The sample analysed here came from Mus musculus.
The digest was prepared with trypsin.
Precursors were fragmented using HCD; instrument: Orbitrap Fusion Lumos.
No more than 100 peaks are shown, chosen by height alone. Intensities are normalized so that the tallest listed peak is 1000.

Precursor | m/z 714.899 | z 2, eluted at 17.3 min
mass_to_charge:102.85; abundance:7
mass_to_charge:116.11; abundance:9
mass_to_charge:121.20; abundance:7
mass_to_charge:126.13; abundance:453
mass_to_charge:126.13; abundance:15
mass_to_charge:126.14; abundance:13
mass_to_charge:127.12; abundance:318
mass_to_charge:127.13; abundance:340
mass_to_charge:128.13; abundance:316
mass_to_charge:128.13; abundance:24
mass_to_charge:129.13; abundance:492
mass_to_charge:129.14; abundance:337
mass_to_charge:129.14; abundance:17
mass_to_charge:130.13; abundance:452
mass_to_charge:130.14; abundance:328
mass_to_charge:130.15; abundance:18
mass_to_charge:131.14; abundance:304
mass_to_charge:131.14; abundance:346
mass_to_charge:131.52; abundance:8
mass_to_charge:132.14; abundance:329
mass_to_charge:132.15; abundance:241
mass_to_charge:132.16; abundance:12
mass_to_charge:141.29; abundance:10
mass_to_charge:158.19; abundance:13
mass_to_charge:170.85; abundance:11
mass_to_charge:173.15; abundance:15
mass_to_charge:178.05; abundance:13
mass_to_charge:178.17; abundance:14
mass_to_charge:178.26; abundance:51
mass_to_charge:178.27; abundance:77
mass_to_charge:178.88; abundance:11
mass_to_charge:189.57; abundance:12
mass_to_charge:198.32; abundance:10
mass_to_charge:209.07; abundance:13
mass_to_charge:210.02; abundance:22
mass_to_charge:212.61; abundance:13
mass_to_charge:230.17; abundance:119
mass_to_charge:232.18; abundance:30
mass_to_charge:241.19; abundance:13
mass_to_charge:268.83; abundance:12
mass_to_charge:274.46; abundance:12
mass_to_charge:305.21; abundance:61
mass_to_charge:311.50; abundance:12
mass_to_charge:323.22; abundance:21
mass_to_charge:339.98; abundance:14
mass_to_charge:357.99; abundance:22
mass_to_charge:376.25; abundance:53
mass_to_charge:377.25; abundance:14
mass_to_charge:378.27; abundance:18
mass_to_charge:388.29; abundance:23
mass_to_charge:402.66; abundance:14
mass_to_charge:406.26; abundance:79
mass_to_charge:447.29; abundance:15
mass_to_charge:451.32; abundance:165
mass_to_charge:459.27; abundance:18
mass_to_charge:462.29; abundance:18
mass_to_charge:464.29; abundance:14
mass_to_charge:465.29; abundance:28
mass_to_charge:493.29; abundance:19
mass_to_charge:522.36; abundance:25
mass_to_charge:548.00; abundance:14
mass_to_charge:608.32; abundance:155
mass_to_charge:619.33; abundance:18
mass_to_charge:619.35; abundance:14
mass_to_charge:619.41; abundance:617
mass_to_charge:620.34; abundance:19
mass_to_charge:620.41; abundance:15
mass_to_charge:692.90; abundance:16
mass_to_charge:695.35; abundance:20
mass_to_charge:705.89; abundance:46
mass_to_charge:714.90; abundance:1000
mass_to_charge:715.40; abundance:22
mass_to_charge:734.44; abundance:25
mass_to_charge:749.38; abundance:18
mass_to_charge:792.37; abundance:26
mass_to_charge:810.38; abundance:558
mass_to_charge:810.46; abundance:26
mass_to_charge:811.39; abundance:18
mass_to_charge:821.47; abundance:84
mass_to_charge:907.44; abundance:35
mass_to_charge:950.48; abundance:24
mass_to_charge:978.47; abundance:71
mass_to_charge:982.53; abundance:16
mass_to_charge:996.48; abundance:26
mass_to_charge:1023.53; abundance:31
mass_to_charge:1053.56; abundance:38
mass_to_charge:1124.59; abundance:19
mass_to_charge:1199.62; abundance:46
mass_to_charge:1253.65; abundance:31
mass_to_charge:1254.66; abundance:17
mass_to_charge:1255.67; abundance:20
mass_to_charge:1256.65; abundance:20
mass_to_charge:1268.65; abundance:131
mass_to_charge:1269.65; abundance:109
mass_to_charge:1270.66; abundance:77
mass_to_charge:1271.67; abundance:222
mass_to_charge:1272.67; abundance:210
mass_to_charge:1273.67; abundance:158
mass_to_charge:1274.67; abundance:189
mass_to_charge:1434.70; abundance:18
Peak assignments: 451.32 (y1) | 522.36 (y2) | 619.41 (y3) | 734.44 (y4) | 821.47 (y5) | 1023.53 (y7) | 406.26 (b1) | 493.29 (b2) | 608.32 (b3) | 695.35 (b4) | 810.38 (b5) | 907.44 (b6) | 978.47 (b7) | 792.37 (b5-H2O) | 378.27 (a1) | 950.48 (a7) | 705.89 (precursor-H2O²⁺) | 714.90 (precursor²⁺) | 305.21 (whole tag) | 126.13 (reporter) | 126.13 (reporter) | 126.14 (reporter) | 127.12 (reporter) | 127.13 (reporter) | 128.13 (reporter) | 128.13 (reporter) | 129.13 (reporter) | 129.14 (reporter) | 129.14 (reporter) | 130.13 (reporter) | 130.14 (reporter) | 130.15 (reporter) | 131.14 (reporter) | 131.14 (reporter) | 132.14 (reporter) | 132.15 (reporter) | 620.41 (y3 iso1) | 715.40 (precursor²⁺ iso1) | 811.39 (b5 iso1)
Match: [TMTpro]-TSDSDPAK[TMTpro] (secure, 99%)
Modifications: a TMTpro tag on the N-terminus and a TMTpro tag on K8
Formula: C48[13C]14H103N11[15N]4O22
Cleavages seen: 7 of 7
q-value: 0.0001
Protein's organism: Mus musculus
Precursor neutral mass: 1427.783 Da
Residues the ladder does not order: none